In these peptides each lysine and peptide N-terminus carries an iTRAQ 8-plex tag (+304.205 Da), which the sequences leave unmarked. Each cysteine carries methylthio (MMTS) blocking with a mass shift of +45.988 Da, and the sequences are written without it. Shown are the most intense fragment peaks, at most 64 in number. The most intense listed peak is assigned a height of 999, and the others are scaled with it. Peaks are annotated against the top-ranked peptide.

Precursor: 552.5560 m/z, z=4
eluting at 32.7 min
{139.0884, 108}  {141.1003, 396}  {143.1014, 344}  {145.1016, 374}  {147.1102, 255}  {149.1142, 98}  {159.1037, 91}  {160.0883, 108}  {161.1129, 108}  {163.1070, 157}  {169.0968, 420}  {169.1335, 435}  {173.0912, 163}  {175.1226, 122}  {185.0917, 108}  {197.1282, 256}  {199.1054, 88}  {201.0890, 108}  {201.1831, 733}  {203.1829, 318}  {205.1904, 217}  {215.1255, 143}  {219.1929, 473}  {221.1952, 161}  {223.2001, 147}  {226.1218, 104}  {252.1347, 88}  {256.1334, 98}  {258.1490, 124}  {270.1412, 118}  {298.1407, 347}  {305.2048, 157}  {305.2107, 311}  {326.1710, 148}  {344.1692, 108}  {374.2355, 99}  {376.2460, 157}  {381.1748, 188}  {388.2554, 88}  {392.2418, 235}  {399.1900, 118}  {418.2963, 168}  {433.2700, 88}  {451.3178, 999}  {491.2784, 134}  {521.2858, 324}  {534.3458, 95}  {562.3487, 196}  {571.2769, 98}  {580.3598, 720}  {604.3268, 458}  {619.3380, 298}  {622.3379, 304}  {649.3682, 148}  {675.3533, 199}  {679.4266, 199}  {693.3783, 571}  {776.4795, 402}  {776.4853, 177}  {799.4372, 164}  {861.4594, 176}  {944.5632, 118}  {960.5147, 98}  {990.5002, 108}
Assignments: [(451.3178, "y1"), (580.3598, "y2"), (679.4266, "y3"), (776.4795, "y4"), (944.5632, "y6"), (392.2418, "b1"), (521.2858, "b2"), (622.3379, "b3"), (861.4594, "b6"), (990.5002, "b7"), (562.3487, "y2-H2O"), (604.3268, "b3-H2O"), (675.3533, "b4-H2O"), (298.1407, "internal PAE"), (326.1710, "internal PVE"), (305.2107, "whole tag")]
Peptide matches:
* SETAPAETATPAPVEK 99%
PTMs: only the fixed ones | Elemental formula: C82[13C]14H159N23[15N]2O33 | Explained intensity: 36% | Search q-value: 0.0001 | Protein: Histone H1.5 (H1-5, P16401) | Protein positions: 2-17 | Organism: Homo sapiens | Order taken from the database: A4-A6, T8-T10, P11-A12

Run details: Sampled organism(s): Homo sapiens. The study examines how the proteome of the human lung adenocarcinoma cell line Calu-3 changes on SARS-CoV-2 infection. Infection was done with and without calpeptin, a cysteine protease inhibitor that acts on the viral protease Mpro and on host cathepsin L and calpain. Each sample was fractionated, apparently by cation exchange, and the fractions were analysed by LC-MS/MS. Experimental condition: strain: Calu-3; material: cells. Peptides were produced with trypsin as the protease. Spectrometer: TripleTOF 5600.